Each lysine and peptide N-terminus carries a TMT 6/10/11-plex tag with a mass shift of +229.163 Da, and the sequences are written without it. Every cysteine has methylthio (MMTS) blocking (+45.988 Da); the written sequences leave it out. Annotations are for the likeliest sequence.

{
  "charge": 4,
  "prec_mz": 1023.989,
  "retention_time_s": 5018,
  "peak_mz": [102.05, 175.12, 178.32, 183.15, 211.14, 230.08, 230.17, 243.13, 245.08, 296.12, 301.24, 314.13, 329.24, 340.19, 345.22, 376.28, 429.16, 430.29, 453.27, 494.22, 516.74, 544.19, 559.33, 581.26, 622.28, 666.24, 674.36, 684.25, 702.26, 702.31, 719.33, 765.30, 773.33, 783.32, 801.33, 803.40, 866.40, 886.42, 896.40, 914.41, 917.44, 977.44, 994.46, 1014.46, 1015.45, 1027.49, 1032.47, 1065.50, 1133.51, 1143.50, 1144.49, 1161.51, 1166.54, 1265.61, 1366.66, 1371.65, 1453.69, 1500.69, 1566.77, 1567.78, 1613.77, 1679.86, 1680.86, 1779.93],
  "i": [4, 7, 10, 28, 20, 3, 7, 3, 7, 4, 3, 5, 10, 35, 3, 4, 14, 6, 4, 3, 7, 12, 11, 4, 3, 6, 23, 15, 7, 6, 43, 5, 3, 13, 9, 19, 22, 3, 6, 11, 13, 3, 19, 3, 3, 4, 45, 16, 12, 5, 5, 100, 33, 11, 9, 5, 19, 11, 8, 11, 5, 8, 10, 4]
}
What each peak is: y1 +R 175.12; y3 +GL 345.22; y4 +C 494.22; y6 +GA 622.28; y7 +P 719.33; y8 +F 866.40; y9 +Q 994.46; y10 +A 1065.50; y11 +T 1166.54; y12 +V 1265.61; y13 +T 1366.66; y14 +S 1453.69; y15 +L 1566.77; y16 +L 1679.86; b1 +V 329.24; b2 +T 430.29; b3 +E 559.33; b4 +D 674.36; b5 +E 803.40; b6 +N 917.44; b7 +D 1032.47; b8 +E 1161.51; b10 +PI 1371.65; b11 +E 1500.69; b12 +I 1613.77; y7-NH3 702.31; y9-NH3 977.44; b7-H2O 1014.46; b7-NH3 1015.45; b8-H2O 1143.50; b8-NH3 1144.49; a1 301.24; a8 1133.51; int(PI-CO) 183.15; int(PI) 211.14; int(ND) 230.08; int(IE) 243.13; int(ED) 245.08; int(PSE-H2O) 296.12; int(PSE) 314.13; int(EPI) 340.19; int(PSED) 429.16; int(PIEI) 453.27; int(PSEDD) 544.19; immonium E 102.05; cleaved tag 230.17; y15 isotope 1567.78; y16 isotope 1680.86
Proposed sequence: VTEDENDEPIEIPSEDDGTVLLSTVTAQFPGACGLR
Certainty: almost certain, 99%
Modified residues: only the fixed ones | Elemental formula: C171[13C]4H279N42[15N]O65S2 | Monoisotopic mass: 4091.9394 Da | From protein: TAR DNA-binding protein 43 (Tardbp, Q921F2) | Residues: 7-42 | Order not shown by the fragments: P9-I10, P13-V20, G31-A32, G34-L35

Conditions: The sample comes from Mus musculus. Recorded for this sample: strain: C57BL/6J; material: quadriceps muscle; extract: TiO2 phosphopeptide enrichment (acetyl-lysine flow-through); sex: female; mixed groups: young, aged, aged + Corylin, pooled reference. Protein digestion was performed with trypsin. What were the spectra measured on? Orbitrap Fusion Lumos.